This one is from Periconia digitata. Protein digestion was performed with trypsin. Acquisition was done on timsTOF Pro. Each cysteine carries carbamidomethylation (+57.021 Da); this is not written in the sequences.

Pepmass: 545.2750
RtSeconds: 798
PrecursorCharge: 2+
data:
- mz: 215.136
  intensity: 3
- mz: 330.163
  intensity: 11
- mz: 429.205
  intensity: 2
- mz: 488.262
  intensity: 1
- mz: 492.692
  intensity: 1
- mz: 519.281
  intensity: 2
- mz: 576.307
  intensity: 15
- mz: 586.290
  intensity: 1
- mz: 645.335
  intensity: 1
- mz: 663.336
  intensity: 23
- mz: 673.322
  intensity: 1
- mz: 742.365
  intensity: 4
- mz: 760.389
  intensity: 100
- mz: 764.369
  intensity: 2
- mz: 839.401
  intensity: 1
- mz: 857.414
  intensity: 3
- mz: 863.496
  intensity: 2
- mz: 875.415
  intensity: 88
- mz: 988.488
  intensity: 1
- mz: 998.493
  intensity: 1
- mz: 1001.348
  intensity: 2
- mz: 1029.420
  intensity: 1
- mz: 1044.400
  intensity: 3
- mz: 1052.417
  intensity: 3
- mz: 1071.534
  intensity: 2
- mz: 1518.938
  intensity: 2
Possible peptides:
  TLDPSGSSGIR | 99%
Elemental formula: C44H76N14O18; Monoisotopic mass: 1088.5462 Da; Precursor error: -9.9 ppm; Matched intensity: 91%; From protein: Thioredoxin domain-containing protein (PDIGIT_LOCUS8288, A0A9W4XKF0); Protein's organism: Periconia digitata; Observed mass: 1088.535 Da; Residues whose order the peaks leave open: S7-R11
Marked peaks:
ion	m/z
y8+	760.389
y9+	875.415
y7+	663.336
y6+	576.307
b3+	330.163
y8-H2O+	742.365
y9-H2O+	857.414
b2+	215.136
y5+	519.281
y9-H2O++	429.205
y10+	988.488
y7-H2O+	645.335